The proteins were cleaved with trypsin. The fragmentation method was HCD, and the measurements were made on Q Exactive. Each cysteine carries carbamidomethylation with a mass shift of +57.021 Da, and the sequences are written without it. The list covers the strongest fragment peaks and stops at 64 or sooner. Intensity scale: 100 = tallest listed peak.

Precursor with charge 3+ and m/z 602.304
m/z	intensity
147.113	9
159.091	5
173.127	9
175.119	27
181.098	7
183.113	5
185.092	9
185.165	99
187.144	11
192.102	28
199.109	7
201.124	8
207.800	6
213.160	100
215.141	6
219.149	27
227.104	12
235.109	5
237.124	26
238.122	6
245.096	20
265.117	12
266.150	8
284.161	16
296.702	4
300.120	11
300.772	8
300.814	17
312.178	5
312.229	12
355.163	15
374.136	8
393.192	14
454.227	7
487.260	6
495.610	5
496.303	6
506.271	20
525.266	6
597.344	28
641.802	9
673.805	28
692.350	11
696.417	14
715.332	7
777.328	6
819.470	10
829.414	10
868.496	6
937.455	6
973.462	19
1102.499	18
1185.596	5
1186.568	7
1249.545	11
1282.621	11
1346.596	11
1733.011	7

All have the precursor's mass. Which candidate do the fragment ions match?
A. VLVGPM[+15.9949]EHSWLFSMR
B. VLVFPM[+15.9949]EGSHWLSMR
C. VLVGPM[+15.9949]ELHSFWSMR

B, i.e. VLVFPM[+15.9949]EGSHWLSMR. Compare the matched b and y ions: 4 for A, 12 for B and 4 for C.

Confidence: 90%
Fragment ions:
| m/z | ion |
|---|---|
| 213.160 | b2 |
| 185.165 | a2 |
| 673.805 | y11(2+) |
| 175.119 | y1 |
| 245.096 | internal PM[+15.9949] |
| 506.271 | y4 |
| 973.462 | y8 |
| 1102.499 | y9 |
| 393.192 | y3 |
| 312.229 | b3 |
| 1249.545 | y10 |
| 692.350 | y5 |
| 1346.596 | y11 |
| 829.414 | y6 |
| 173.127 | internal LS-CO |
| 641.802 | y11-CH4SO(2+) |
| 201.124 | internal LS |
| 374.136 | internal PM[+15.9949]E |
| 183.113 | internal LS-H2O |
| 159.091 | W immonium |